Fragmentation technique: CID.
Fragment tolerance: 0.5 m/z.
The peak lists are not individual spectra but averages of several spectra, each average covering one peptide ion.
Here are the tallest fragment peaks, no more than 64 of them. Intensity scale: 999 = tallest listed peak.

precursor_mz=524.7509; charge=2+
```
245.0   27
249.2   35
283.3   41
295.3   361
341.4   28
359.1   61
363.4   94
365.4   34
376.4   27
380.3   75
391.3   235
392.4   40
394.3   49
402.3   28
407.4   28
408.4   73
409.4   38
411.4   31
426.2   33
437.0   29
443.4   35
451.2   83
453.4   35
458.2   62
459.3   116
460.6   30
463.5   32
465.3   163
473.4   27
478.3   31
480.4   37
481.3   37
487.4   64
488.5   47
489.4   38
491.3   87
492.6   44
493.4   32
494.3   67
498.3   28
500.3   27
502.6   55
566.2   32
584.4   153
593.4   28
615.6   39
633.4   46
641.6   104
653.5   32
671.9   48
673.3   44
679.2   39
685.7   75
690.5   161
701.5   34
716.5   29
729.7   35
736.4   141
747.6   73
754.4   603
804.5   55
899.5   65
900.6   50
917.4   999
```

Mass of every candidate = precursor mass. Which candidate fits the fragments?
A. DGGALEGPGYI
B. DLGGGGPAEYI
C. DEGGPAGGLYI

C fits best.

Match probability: 99%
Identified fragments: 917.4 (b10+), 754.4 (b9+), 295.3 (y2+), 391.3 (y3-NH3+), 465.3 (y4+), 690.5 (y7+), 584.4 (b7+), 736.4 (b9-H2O+), 641.6 (b8+), 408.4 (y3+), 747.6 (y8+), 899.5 (b10-H2O+), 359.1 (b4+), 804.5 (y9+), 392.4 (y3-NH3+ isotope), 593.4 (y6+)